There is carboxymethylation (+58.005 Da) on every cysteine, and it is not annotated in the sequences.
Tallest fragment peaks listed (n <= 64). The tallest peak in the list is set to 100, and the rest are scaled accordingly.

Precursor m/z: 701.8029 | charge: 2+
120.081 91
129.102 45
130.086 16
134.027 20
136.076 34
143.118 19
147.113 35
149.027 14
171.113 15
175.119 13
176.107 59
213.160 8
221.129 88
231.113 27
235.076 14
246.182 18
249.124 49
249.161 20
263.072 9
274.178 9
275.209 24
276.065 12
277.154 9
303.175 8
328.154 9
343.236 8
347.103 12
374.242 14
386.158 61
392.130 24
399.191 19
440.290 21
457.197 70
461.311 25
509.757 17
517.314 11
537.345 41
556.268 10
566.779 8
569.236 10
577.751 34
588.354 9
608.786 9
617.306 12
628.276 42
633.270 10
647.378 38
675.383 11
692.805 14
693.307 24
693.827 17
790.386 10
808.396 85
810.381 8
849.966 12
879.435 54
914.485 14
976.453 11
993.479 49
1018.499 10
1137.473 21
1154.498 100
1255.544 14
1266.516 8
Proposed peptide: FTCNACGESVKK
Certainty: 99%
Lower-ranked matches: none close
Modifications: only the fixed ones
Theoretical neutral mass: 1401.5905 Da
Bond coverage: 9 of 11
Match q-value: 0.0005
Measured neutral mass: 1401.591 Da
Cleavage: one end was not made by the enzyme
Fragment matches: 120.081: immonium F, 129.102: y1-H2O, 130.086: y1-NH3, 147.113: y1, 221.129: a2, 231.113: b2-H2O, 235.076: int. TC-CO, 249.124: b2, 263.072: int. TC, 275.209: y2, 276.065: int. CN, 347.103: int. CNA, 392.130: b3-H2O, 461.311: y4, 569.236: y10-NH3^2, 577.751: y10^2, 628.276: y11^2, 647.378: y6, 692.805: precursor-H2O^2, 790.386: y7-H2O, 808.396: y7, 879.435: y8, 976.453: y9-NH3, 993.479: y9, 1137.473: y10-NH3, 1154.498: y10, 1255.544: y11

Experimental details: Source organism: Homo sapiens. Sample details: material: immortalized podocytes, streptavidin pulldown; treatment: BioID bait Rac1; genotype: nucleotide-free mutant. The protease used was trypsin. Instrument | Orbitrap Fusion.